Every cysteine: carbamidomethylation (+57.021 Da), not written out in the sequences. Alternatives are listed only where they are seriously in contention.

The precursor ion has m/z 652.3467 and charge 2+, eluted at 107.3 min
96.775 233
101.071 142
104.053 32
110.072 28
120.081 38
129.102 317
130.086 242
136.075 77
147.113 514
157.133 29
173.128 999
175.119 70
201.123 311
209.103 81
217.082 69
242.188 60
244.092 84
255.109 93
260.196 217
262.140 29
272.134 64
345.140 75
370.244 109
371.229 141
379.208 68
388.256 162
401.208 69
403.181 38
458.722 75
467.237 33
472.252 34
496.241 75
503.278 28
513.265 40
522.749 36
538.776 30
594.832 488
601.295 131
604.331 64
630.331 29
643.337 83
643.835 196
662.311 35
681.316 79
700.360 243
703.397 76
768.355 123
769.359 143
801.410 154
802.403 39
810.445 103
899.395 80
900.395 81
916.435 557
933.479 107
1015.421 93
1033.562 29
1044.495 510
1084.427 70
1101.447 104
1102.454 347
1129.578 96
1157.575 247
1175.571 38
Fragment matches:
- y_1, 147.113
- y_2, 260.196
- y_3, 388.256
- y_4, 503.278
- y_5, 604.331
- y_6, 703.397
- y_8, 933.479
- y_10^2, 594.832
- b_2, 272.134
- b_4, 472.252
- b_5, 601.295
- b_6, 700.360
- b_7, 801.410
- b_7^2, 401.208
- b_8, 916.435
- b_8^2, 458.722
- b_9, 1044.495
- b_9^2, 522.749
- b_10, 1157.575
- y_1-18, 129.102
- y_1-17, 130.086
- y_2-18, 242.188
- y_3-18, 370.244
- y_3-17, 371.229
- b_2-17, 255.109
- a_10, 1129.578
- precursor-18^2, 643.337
- precursor-17^2, 643.835
- VT-28 internal, 173.128
- VT internal, 201.123
- TD internal, 217.082
- DQ internal, 244.092
- TDQ internal, 345.140
- imm. Q, 101.071
First choice: DRVTEVTDQLK, firm, 99%
Modifications: none; Molecular formula: C54H94N16O21; Error: +0.7 ppm; Matched intensity: 75%; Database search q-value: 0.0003; Neutral mass: 1302.679 Da; Termini: one end was not made by the enzyme; Stretches of unproven order: none

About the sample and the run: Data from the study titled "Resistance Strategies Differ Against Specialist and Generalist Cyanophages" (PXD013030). Sample conditions: organism: Synechococcus; treatment: cyanophage infection. Proteins were subjected to digestion with trypsin. The peptide ions were fragmented by HCD; the mass spectrometer was Q Exactive.